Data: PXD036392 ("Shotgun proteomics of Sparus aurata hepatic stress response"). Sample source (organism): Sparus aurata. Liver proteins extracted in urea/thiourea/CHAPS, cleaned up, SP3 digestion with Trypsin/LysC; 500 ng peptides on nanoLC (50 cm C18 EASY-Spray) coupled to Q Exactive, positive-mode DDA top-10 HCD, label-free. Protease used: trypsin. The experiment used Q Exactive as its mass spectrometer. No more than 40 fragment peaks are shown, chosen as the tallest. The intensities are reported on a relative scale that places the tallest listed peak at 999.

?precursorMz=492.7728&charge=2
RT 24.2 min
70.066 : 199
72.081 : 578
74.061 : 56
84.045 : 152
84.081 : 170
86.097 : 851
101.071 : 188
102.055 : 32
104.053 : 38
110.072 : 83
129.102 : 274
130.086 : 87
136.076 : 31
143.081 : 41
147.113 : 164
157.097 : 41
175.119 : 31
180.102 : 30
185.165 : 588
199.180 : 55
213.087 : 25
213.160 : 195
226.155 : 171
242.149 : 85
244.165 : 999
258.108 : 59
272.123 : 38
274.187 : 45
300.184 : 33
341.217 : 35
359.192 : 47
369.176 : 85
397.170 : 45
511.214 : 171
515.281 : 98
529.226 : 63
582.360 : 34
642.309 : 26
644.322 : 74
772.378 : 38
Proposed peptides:
- VLQEGVDPK (secure, 99%)
Modified residues: none | Formula: C43H73N11O15 | Calculated mass: 983.5288 Da | Precursor error: +2.3 ppm | Intensity explained: 87% | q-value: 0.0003 | Protein: Trifunctional enzyme subunit alpha, mitochondrial (HADHA, A0A671Z208) | Observed mass: 983.531 Da | Order taken from the database: V1-L2, G5-V6
Fragment annotation:
70.066 : 199 imm(P)
72.081 : 578 imm(V)
74.061 : 56 none
84.045 : 152 imm(E-H2O)
84.081 : 170 imm(K-NH3)
86.097 : 851 imm(L/I)
101.071 : 188 imm(Q)
102.055 : 32 imm(E)
104.053 : 38 none
110.072 : 83 none
129.102 : 274 y1-H2O
130.086 : 87 y1-NH3
136.076 : 31 none
143.081 : 41 none
147.113 : 164 y1
157.097 : 41 int. GV
175.119 : 31 none
180.102 : 30 none
185.165 : 588 a2
199.180 : 55 none
213.087 : 25 int. DP
213.160 : 195 b2
226.155 : 171 y2-H2O
242.149 : 85 int. LQ
244.165 : 999 y2
258.108 : 59 int. QE
272.123 : 38 int. GVD
274.187 : 45 none
300.184 : 33 none
341.217 : 35 b3
359.192 : 47 y3
369.176 : 85 int. GVDP
397.170 : 45 none
511.214 : 171 none
515.281 : 98 y5
529.226 : 63 none
582.360 : 34 none
642.309 : 26 none
644.322 : 74 y6
772.378 : 38 y7